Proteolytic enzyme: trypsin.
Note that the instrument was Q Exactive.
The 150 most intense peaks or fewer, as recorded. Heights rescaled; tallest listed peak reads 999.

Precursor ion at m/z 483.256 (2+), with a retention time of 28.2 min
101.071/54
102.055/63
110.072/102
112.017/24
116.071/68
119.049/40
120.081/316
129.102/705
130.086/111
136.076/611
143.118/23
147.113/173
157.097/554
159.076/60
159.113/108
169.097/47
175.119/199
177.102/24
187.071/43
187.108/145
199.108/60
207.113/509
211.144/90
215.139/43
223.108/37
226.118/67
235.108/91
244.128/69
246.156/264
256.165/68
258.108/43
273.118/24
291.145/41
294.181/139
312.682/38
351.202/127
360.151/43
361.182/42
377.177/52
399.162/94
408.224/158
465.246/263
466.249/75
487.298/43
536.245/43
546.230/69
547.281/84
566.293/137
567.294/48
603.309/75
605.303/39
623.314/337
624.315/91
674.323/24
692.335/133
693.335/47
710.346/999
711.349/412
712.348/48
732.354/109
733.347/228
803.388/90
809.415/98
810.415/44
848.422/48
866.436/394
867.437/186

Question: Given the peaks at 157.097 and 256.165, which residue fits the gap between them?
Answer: Delta = 99.068; match: valine (V) (residue mass 99.068).

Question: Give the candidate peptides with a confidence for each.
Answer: VGVSGTGGGFK
Match probability: 99%
Lower-ranked matches: none

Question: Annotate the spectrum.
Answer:
- 710.346: y8
- 129.102: a2
- 157.097: b2
- 711.349: y8 13C
- 866.436: y10
- 623.314: y7
- 120.081: imm F
- 465.246: y5
- 867.437: y10 13C
- 147.113: y1
- 408.224: y4
- 187.108: internal VS
- 294.181: y2
- 566.293: y6
- 692.335: y8-H2O
- 351.202: y3
- 130.086: y1-NH3
- 159.113: internal VS-CO
- 809.415: y9
- 624.315: y7 13C
- 466.249: y5 13C
- 244.128: internal GVS
- 256.165: b3
- 226.118: internal GVS-H2O
- 159.076: internal GT
- 567.294: y6 13C
- 848.422: y10-H2O
- 712.348: y8 13C2
- 169.097: internal VS-H2O
- 693.335: y8-H2O 13C
- 810.415: y9 13C
- 605.303: y7-H2O
- 273.118: internal GTGG

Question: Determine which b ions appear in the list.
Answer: b2 and b3.

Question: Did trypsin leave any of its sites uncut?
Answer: None.

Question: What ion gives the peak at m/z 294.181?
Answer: m/z 294.181 corresponds to y2, i.e. the last 2 residues (FK), charge 1+.